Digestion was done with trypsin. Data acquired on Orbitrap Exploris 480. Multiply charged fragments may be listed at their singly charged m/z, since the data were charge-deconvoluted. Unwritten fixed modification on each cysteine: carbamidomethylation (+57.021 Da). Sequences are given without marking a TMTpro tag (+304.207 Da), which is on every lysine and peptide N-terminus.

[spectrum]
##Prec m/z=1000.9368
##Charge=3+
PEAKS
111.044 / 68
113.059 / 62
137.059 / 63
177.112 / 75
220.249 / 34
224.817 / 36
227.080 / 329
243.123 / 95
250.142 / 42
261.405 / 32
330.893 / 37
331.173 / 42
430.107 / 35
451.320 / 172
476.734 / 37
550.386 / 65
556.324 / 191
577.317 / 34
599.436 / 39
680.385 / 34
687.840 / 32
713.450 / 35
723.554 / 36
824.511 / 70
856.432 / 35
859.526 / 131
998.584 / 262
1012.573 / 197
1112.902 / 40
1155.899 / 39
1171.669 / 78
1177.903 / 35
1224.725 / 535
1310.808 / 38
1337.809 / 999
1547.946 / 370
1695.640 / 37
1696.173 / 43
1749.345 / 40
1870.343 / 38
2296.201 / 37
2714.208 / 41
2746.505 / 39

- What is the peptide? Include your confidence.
  KCDVILPLVAIATPSTYVK [99%]

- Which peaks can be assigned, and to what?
  451.320 is y1 | 550.386 is y2 | 556.324 is b4++ | 713.450 is y3 | 859.526 is b10++ | 998.584 is y6 | 1012.573 is b3 | 1224.725 is b5 | 1337.809 is b6 | 1547.946 is b8

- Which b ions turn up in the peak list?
  b3, b4, b5, b6, b8 and b10.

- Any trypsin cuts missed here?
  Missed after K1; count 1.

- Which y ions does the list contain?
  y1, y2, y3 and y6.

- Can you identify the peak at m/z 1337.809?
  For m/z 1337.809, the assignment is b6: the first 6 residues (KCDVIL), charge 1+.